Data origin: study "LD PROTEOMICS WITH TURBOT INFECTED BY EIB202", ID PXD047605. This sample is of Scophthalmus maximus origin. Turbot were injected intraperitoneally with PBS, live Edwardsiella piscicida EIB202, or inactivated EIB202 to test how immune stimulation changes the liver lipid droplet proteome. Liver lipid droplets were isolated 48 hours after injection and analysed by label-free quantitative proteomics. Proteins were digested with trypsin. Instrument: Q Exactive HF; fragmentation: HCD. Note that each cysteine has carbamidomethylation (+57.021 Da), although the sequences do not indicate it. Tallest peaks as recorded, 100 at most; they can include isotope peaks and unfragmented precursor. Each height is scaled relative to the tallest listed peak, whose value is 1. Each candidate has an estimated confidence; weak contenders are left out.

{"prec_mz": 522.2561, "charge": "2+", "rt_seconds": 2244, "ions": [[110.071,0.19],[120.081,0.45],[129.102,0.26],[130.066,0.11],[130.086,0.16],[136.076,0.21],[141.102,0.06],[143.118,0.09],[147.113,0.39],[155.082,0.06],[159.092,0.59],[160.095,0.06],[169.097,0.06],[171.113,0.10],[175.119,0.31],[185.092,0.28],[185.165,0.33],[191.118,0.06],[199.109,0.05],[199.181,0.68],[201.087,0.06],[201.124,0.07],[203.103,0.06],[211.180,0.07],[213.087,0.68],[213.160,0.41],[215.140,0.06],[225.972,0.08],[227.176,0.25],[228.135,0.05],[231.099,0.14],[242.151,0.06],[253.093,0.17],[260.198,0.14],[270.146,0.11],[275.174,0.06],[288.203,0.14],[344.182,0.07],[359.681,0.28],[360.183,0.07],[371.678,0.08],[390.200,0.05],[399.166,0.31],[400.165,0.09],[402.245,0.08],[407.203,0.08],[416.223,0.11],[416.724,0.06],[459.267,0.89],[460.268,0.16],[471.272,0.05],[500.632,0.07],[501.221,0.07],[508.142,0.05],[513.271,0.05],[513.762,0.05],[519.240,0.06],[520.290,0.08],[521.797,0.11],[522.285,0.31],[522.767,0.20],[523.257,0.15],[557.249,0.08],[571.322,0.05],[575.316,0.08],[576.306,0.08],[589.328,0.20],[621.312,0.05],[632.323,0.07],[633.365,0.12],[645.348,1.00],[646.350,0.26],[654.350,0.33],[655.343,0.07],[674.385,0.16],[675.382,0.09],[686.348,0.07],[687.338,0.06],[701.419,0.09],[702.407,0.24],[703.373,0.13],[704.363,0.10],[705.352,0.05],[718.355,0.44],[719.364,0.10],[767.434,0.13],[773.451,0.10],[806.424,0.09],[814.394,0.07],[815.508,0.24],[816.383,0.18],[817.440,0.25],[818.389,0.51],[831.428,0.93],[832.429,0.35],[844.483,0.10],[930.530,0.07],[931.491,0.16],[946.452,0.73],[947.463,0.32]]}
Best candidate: PDWWGGAVR (0.99)
Modified residues: none | Calculated mass: 1042.4985 Da | Intensity explained: 38% | Backbone bonds with an ion: 6 of 8 | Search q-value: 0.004 | Source protein: Elastase 3 like (ela3l, A0A8D3A538) | Protein's organism: Scophthalmus maximus | Residues whose order the peaks leave open: G6-V8
Peak assignments:
159.092 Imm-W
160.095 Imm-W iso1
175.119 y1
185.092 a2
213.087 b2
228.135 GAV internal
399.166 b3
402.245 y4
459.267 y5
460.268 y5 iso1
645.348 y6
646.350 y6 iso1
814.394 y7-NH3
831.428 y7
832.429 y7 iso1
946.452 y8
947.463 y8 iso1